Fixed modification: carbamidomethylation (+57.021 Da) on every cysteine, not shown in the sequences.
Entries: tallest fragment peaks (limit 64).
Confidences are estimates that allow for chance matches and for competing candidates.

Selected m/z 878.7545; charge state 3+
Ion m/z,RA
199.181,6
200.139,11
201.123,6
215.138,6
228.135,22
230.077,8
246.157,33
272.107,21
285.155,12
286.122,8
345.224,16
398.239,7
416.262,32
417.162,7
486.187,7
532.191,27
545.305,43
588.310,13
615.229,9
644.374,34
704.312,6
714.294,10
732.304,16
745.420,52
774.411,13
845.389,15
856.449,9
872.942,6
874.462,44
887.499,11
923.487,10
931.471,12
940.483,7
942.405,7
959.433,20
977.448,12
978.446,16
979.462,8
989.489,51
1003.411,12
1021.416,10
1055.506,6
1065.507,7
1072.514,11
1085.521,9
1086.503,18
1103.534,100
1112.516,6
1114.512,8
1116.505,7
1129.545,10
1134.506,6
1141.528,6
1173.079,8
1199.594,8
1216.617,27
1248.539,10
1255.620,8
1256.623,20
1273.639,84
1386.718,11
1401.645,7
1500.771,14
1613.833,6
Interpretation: ASMPGMMDTVLNLGLNDETVEAVAR
Confidence: 0.99
Calculated mass: 2633.2499 Da | Cleavages seen: 15 of 24 | Observed mass: 2633.242 Da | Order not fixed by the main ion series: A1-M3, P4-V10, A24-R25
Peak annotations: 246.157 y2, 345.224 y3, 416.262 y4, 545.305 y5, 644.374 y6, 745.420 y7, 874.462 y8, 989.489 y9, 1103.534 y10, 1216.617 y11, 1273.639 y12, 1386.718 y13, 1500.771 y14, 1173.079 y22 2+, 1021.416 b10, 1134.506 b11, 1248.539 b12, 856.449 y8-H2O, 1085.521 y10-H2O, 1086.503 y10-NH3, 1199.594 y11-NH3, 1255.620 y12-H2O, 1256.623 y12-NH3, 272.107 b3-H2O, 1003.411 b10-H2O, 200.139 int. LN-CO, 201.123 int. TV, 228.135 int. LN, 230.077 int. ND, 285.155 int. NLG, 286.122 int. MPG, 398.239 int. LNLG, 417.162 int. MPGM, 532.191 int. PGMMD

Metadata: Species: Methylocystis hydrogenophila. Conditions of this sample: strain: SC2; material: cells. The sample was digested using trypsin. Note that the instrument was Q Exactive.